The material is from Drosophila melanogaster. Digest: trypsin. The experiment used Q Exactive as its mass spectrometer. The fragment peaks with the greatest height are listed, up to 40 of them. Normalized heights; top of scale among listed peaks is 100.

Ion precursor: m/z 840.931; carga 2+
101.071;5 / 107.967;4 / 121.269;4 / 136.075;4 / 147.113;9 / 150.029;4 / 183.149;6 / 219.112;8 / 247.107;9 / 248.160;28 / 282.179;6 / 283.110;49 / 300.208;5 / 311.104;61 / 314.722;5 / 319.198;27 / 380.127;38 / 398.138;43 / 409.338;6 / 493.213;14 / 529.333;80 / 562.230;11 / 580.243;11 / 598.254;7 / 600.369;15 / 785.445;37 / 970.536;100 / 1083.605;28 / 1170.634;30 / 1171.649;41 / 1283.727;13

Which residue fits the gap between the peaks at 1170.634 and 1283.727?
A gap of 113.093 fits leucine or isoleucine (L/I), residue mass 113.084.

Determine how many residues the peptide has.
It has 16 residues.

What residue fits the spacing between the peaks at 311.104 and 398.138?
Peak-to-peak difference 87.034; matches serine (S), residue mass 87.032.

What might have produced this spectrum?
M[+15.9949]YSLSLGQGQAPIATK, confident, 99%

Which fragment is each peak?
y10 970.54
y5 529.33
b2 311.10
a2 283.11
b3 398.14
b3-H2O 380.13
y8 785.45
y12 1170.63
y11 1083.61
y2 248.16
y3 319.20
y6 600.37
b4-H2O 493.21
y13 1283.73
b5-H2O 580.24
y1 147.11
b2-CH4SO 247.11
b5 598.25
int(API) 282.18
immonium Q 101.07
immonium Y 136.08

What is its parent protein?
Dynein axonemal heavy chain 2 (kl-2, Q5LJP0), residues 3900 to 3915 (shared; other genes: 1).

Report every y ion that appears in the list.
y1, y2, y3, y5, y6, y8, y10, y11, y12 and y13.